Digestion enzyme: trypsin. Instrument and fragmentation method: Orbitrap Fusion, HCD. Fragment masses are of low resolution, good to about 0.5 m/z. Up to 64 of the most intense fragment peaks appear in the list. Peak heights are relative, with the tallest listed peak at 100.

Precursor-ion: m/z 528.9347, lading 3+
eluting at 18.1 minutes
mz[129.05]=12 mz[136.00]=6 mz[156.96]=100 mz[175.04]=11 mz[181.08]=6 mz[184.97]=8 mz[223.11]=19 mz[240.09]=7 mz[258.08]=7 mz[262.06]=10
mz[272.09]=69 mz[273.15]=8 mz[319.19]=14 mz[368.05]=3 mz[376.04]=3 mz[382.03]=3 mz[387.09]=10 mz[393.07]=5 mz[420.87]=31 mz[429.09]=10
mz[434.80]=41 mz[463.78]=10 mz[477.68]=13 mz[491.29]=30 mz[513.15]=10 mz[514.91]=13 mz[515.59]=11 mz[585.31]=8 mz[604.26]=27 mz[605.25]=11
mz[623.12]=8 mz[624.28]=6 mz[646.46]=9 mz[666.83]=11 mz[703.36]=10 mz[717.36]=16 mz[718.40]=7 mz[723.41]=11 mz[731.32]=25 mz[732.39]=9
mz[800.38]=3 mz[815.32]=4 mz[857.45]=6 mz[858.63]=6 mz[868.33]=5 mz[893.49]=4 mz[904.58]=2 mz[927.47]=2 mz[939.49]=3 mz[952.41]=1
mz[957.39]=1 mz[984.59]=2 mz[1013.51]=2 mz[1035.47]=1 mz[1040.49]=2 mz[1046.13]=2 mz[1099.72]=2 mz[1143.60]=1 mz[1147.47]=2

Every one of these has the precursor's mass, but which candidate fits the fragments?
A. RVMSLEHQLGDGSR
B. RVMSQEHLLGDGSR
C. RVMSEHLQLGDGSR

Chosen: B (RVMSQEHLLGDGSR). Matched b and y ions by option: 9 for A, 11 for B and 8 for C.

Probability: 0.99
Peak assignments: y1+ at 175.04 | y2+ at 262.06 | y3+ at 319.19 | y6+ at 604.26 | y7+ at 717.36 | b3+ at 387.09 | b6+ at 731.32 | b7+ at 868.33 | b7++ at 434.80 | y1-H2O+ at 156.96 | b5-NH3+ at 585.31 | a1+ at 129.05 | a6+ at 703.36 | b8++ or y5+ at 491.29 | y6+ M+1 at 605.25 | y7+ M+1 at 718.40 | b6+ M+1 at 732.39